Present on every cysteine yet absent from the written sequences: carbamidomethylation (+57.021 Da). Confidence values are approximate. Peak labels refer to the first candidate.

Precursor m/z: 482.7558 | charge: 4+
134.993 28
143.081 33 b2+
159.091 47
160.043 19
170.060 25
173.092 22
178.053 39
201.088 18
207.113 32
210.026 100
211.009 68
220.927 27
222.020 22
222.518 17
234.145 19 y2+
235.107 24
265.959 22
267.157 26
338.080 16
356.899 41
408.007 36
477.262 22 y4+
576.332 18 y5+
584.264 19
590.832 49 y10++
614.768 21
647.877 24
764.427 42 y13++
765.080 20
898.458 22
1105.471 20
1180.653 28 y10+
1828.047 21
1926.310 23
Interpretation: AAEESFLSFKELVDKSK, fairly high, 90%
Molecular formula: C87H138N20O29; Monoisotopic mass: 1926.9939 Da; Precursor error: +0.1 ppm; Explained intensity: 21%; Bond coverage: 6 of 16; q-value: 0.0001; Observed mass: 1926.994 Da

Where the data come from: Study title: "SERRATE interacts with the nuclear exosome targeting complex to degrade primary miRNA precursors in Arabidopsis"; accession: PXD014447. Sample origin: Arabidopsis thaliana. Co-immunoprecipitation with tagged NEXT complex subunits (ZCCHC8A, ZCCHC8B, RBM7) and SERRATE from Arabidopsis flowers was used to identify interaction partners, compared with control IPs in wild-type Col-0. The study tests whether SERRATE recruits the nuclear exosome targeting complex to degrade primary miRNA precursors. Digestion was done with trypsin. The data come from Q Exactive.